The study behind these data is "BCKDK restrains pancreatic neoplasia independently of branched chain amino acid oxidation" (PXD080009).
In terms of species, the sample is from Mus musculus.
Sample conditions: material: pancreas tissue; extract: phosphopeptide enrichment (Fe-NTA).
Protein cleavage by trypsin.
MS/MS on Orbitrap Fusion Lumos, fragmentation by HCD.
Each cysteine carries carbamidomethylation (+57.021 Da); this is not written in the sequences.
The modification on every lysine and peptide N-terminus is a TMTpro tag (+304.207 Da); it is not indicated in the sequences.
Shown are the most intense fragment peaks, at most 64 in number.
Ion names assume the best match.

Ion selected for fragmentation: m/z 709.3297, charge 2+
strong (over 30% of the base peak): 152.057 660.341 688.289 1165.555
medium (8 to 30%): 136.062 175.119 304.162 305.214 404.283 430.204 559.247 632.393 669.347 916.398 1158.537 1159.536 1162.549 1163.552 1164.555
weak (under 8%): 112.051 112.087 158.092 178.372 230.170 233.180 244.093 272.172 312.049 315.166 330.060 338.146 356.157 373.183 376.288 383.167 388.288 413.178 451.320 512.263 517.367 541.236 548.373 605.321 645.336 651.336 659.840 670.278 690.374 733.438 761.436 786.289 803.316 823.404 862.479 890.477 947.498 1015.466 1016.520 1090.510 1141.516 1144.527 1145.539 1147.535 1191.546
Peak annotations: y1 (175.119), y2 (304.162), b1 (404.283), b2 (517.367), b3 (632.393), b4 (761.436), b5 (890.477), b6 (947.498), y1-NH3 (158.092), y3-H3PO4 (373.183), y4-H3PO4 (430.204), y5-H3PO4 (559.247), y6-H3PO4 (688.289), y7-H3PO4 (803.316), y8-H3PO4 (916.398), b7-H3PO4 (1016.520), a1 (376.288), a4 (733.438), a5 (862.479), parent-H3PO4 2+ (660.341), immonium R-NH3 (112.087), cleaved tag (305.214)
Top hit: VLDEEGS(ph)ER
P(correct): 0.99
Calculated monoisotopic mass: 1416.6458 Da; Mass error: -0.7 ppm; Matched intensity: 48%; From protein: 17S U2 SnRNP complex component HTATSF1 (Htatsf1, Q8BGC0); Protein positions: 607-615; Stretches of unproven order: none